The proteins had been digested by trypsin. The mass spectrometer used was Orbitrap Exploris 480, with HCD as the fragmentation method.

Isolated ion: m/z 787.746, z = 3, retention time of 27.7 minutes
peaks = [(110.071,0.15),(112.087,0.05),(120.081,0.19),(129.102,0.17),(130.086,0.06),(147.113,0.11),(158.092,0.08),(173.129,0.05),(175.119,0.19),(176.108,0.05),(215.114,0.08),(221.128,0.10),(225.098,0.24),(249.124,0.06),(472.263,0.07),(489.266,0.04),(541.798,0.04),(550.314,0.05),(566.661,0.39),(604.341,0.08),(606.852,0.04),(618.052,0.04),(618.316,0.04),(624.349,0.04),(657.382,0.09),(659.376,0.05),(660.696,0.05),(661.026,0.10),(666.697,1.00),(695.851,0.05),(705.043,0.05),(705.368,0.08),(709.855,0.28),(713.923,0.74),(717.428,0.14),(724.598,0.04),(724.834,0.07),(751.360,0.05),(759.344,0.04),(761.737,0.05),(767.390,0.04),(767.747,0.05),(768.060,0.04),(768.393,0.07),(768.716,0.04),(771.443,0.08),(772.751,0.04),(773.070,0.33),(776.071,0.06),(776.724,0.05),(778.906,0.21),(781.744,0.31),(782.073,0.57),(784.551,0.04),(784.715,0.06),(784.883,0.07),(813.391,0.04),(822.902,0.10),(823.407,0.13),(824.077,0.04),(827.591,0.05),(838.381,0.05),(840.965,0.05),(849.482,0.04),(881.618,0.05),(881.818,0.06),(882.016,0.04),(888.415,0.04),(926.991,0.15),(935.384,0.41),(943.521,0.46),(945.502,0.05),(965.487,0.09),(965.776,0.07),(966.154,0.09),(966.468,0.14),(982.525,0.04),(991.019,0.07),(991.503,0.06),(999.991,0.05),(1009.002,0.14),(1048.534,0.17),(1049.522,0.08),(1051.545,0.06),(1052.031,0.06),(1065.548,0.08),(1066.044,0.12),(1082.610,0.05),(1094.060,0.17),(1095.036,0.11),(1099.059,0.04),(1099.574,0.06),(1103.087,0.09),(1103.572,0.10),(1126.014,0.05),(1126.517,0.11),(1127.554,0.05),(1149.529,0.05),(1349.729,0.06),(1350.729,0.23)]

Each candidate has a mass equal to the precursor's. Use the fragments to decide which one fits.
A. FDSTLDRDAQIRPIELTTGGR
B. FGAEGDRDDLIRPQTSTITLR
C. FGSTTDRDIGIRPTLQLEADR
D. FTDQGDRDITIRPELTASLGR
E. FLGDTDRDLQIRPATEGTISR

FTDQGDRDITIRPELTASLGR, choice D. How many b and y ions match? 10 for A, 2 for B, 3 for C, 20 for D and 2 for E.

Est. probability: 0.99
Peak annotations:
mz,ion
112.09,R-NH3 immonium
120.08,F immonium
158.09,y1-NH3
175.12,y1
215.11,y2-NH3
221.13,a2
249.12,b2
472.26,y9^2
541.80,y10-NH3^2
550.31,y10^2
604.34,y6
606.85,y11^2
657.38,y12^2
666.70,y18^3
705.04,y19^3
709.86,b12^2
713.92,y13^2
717.43,y7
771.44,y14^2
781.74,p-H2O^3
782.07,p-NH3^3
822.90,b14^2
823.41,b14^2 iso1
840.97,y15-NH3^2
849.48,y15^2
926.99,y17-NH3^2
935.38,b8
943.52,y9
965.49,b17^2
991.02,y18-NH3^2
999.99,b18-H2O^2
1009.00,b18^2
1048.53,y19-NH3^2
1065.55,b19^2
1066.04,b19^2 iso1
1094.06,b20^2
1099.06,y20-NH3^2
1149.53,b10